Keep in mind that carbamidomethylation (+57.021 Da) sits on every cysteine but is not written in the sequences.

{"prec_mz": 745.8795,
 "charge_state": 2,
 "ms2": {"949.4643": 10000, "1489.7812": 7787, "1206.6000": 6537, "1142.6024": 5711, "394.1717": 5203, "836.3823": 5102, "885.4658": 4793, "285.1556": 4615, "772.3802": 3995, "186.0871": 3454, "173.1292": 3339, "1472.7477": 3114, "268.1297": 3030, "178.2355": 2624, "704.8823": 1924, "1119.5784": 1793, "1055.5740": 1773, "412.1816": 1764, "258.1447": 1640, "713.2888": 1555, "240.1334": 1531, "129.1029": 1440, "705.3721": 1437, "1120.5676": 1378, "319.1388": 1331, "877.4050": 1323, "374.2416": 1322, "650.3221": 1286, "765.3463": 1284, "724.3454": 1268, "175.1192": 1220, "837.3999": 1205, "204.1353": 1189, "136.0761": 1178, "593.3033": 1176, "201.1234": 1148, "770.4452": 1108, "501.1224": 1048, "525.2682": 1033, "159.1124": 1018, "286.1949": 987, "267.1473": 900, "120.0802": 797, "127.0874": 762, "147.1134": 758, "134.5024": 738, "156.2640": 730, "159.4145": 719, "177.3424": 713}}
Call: QGVSGILADEM[+15.9949]GLGK
Match confidence: 99%
Modified residues: oxidation on M11
Monoisotopic mass: 1489.7446 Da
Precursor error: -0.1 ppm
Share of listed intensity explained: 58%
Backbone bonds with an ion: 10 of 14
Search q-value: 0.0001
Residues the ladder does not order: Q1-G2, G5-I6, E10-M11, G12-L13
Annotated peaks: 949.4643 -> y9 | 1206.6000 -> y12 | 1142.6024 -> y12-CH4SO | 836.3823 -> y8 | 885.4658 -> y9-CH4SO | 285.1556 -> b3 | 772.3802 -> y8-CH4SO | 186.0871 -> b2 | 268.1297 -> b3-NH3 | 1119.5784 -> y11 | 1055.5740 -> y11-CH4SO | 412.1816 -> b5-NH3 | 258.1447 -> int(SGI) | 240.1334 -> int(SGI-H2O) | 129.1029 -> y1-H2O | 374.2416 -> y4 | 650.3221 -> y6 | 765.3463 -> y7 | 204.1353 -> y2 | 525.2682 -> b6-NH3 | 267.1473 -> b3-H2O | 147.1134 -> y1

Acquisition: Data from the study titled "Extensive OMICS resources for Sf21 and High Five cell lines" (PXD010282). Organisms in this study: Spodoptera frugiperda and Trichoplusia ni. Sample conditions: strain: High Five; material: cells; extract: tryptic peptides, high pH reversed-phase prefractionated; method: MaxQuant Andromeda peak list, HCD FTMS. Protease for the digest: trypsin. Charge deconvolution was applied to those fragments whose charge was readable.